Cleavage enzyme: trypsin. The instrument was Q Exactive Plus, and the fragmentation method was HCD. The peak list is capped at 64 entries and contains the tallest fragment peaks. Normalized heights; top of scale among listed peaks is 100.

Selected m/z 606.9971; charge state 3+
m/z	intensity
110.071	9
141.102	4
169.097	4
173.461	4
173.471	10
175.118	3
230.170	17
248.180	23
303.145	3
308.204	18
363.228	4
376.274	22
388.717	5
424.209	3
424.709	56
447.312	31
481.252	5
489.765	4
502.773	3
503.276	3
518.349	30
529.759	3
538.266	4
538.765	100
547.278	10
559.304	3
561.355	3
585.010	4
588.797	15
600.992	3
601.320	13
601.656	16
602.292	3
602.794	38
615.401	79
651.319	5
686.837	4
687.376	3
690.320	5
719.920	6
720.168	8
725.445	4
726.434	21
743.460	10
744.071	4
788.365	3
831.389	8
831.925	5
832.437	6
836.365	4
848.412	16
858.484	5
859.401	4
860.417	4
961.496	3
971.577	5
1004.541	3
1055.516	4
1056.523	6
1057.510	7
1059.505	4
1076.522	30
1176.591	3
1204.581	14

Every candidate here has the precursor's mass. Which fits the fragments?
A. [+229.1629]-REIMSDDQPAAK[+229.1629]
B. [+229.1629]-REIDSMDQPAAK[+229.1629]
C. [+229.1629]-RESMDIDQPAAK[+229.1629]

C, which is [+229.1629]-RESMDIDQPAAK[+229.1629].

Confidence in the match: 0.99
Matched peaks: {"141.102": "int(PA-CO)", "169.097": "int(PA)", "230.170": "whole tag", "308.204": "y4²⁺", "376.274": "y1", "424.709": "b5²⁺", "447.312": "y2", "481.252": "b6²⁺", "518.349": "y3", "529.759": "b7-H2O²⁺", "538.765": "b7²⁺", "600.992": "p-H2O³⁺", "601.320": "p-NH3³⁺", "601.656": "p-NH3³⁺ 13C", "602.794": "b8²⁺", "615.401": "y4", "651.319": "b9²⁺", "686.837": "b10²⁺", "726.434": "y5-NH3", "743.460": "y5", "831.389": "b5-NH3", "848.412": "b5", "858.484": "y6", "961.496": "b6", "971.577": "y7", "1076.522": "b7", "1176.591": "a8", "1204.581": "b8"}